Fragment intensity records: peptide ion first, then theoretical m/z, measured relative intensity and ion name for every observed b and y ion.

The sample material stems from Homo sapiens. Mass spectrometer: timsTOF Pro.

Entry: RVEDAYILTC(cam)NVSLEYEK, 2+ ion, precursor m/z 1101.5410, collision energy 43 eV
• (500.25,10000) b4
• (568.26,6753) y4
• (734.35,7920) b6
• (768.38,1169) y6
• (847.43,1299) b7
• (960.51,8569) b8
• (1221.59,8052) b10

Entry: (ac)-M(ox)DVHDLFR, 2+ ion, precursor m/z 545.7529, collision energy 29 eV
• (305.08,5264) b2
• (322.19,7949) y2
• (435.27,5840) y3
• (541.21,2106) b4
• (550.30,7578) y4
• (656.23,4368) b5
• (687.36,10000) y5
• (769.32,4736) b6
• (786.43,4526) y6
• (901.45,6001) y7

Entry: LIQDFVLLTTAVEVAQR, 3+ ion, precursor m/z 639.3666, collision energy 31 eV
• (374.21,5820) y3
• (470.26,7729) b4
• (473.28,5273) y4
• (602.33,10000) y5
• (701.39,5547) y6
• (716.40,8184) b6
• (772.43,8091) y7
• (829.48,7183) b7
• (873.48,7271) y8
• (974.53,4363) y9

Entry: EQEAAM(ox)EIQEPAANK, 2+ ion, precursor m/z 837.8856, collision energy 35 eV
• (258.11,10000) b2
• (261.16,8247) y2
• (332.19,4233) y3
• (387.15,1752) b3
• (458.19,4014) b4
• (500.28,6133) y5
• (529.23,6714) b5
• (629.33,5327) y6
• (676.26,7227) b6
• (757.38,7446) y7
• (805.30,4380) b7
• (870.47,4890) y8
• (918.39,4380) b8
• (999.51,4014) y9
• (1146.55,3577) y10
• (1175.49,3577) b10
• (1217.58,3284) y11
• (1288.62,3940) y12
• (1417.66,1460) y13

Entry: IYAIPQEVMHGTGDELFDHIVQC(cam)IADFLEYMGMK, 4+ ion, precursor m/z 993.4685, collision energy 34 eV
• (278.15,10000) y2
• (348.19,4365) b3
• (461.28,4226) b4
• (758.32,4788) y6
• (871.41,2253) y7
• (1035.48,7114) y17^2+
• (1230.08,6479) y20^2+

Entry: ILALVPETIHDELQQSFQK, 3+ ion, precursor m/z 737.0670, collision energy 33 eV
• (227.18,3982) b2
• (298.21,3813) b3
• (383.20,6143) y6^2+
• (411.30,5425) b4
• (422.24,4448) y3
• (509.27,5679) y4
• (510.36,3474) b5
• (544.33,2161) b10^2+
• (630.30,6060) y10^2+
• (637.33,1949) y5
• (737.37,9023) y12^2+
• (765.39,3474) y6
• (837.51,3262) b8
• (850.42,10000) y14^2+
• (850.96,508) b15^2+
• (878.47,1610) y7
• (899.95,3220) y15^2+
• (956.49,5000) y16^2+
• (992.01,3813) y17^2+
• (1048.55,2754) y18^2+
• (1122.54,2795) y9

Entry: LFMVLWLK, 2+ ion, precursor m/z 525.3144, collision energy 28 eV
• (260.20,912) y2
• (261.16,1824) b2
• (392.20,1700) b3
• (446.28,1392) y3
• (491.27,1376) b4
• (559.36,2318) y4
• (604.35,1205) b5
• (658.43,10000) y5
• (789.47,6924) y6
• (790.43,2380) b6
• (936.54,1592) y7

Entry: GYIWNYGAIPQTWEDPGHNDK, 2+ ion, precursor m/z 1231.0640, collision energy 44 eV
• (667.32,10000) y6
• (797.36,4568) b6
• (925.42,2993) b8
• (1038.50,4172) b9
• (1423.62,2284) y12

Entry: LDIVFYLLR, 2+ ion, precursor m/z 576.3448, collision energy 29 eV
• (229.12,10000) b2
• (288.20,4329) y2
• (342.20,5264) b3
• (401.29,7485) y3
• (441.27,5205) b4
• (564.35,4561) y4
• (711.42,6606) y5
• (810.49,6313) y6
• (923.57,4443) y7
• (1038.60,4211) y8

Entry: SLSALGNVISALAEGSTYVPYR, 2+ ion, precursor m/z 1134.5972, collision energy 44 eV
• (435.24,10000) y3
• (472.28,3684) b5
• (534.30,5562) y4
• (643.34,6392) b7
• (742.41,6689) b8
• (798.41,5488) y6
• (855.49,4963) b9
• (1013.56,3008) b11
• (1142.55,3984) y10
• (1326.67,5186) y12
• (1326.73,3608) b14

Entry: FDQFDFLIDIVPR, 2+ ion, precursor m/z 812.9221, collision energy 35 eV
• (272.17,3203) y2
• (391.16,10000) b3
• (484.32,5234) y4
• (538.23,7109) b4
• (599.35,5469) y5
• (653.26,8125) b5
• (712.44,8438) y6
• (825.52,2891) y7
• (913.41,2734) b7
• (972.59,3828) y8

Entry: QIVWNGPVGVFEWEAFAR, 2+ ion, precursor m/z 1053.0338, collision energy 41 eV
• (341.22,10000) b3
• (527.30,4573) b4
• (641.34,7676) b5
• (1055.49,4497) y8
• (1154.56,2791) y9
• (1211.58,3799) y10

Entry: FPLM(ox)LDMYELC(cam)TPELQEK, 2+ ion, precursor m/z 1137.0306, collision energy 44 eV
• (404.21,5508) y3
• (505.25,1102) b4
• (517.30,10000) y4
• (618.33,6357) b5
• (733.36,2966) b6
• (743.39,5762) y6
• (864.40,6016) b7
• (1004.47,9746) y8
• (1027.46,2373) b8
• (1409.66,932) y11

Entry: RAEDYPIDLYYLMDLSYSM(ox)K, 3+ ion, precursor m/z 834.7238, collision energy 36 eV
• (366.67,6621) b6^2+
• (381.18,4399) y3
• (423.21,4844) b7^2+
• (472.22,5420) b4
• (480.72,3511) b8^2+
• (495.72,6577) y8^2+
• (537.27,7998) b9^2+
• (544.24,8442) y4
• (552.26,6934) y9^2+
• (618.80,10000) b10^2+
• (631.28,3423) y5
• (633.79,4268) y10^2+
• (635.28,7554) b5
• (700.33,6089) b11^2+
• (732.33,3066) b6
• (744.36,4666) y6
• (756.87,2311) b12^2+
• (845.42,2888) b7
• (859.39,2756) y7
• (879.91,3066) b14^2+
• (936.45,5513) b15^2+
• (960.44,7554) b8
• (979.96,2444) b16^2+
• (990.43,7910) y8
• (1073.49,6001) y17^2+
• (1073.53,7246) b9
• (1103.51,2932) y9
• (1236.59,1289) b10
• (1266.57,2089) y10
• (1429.64,933) y11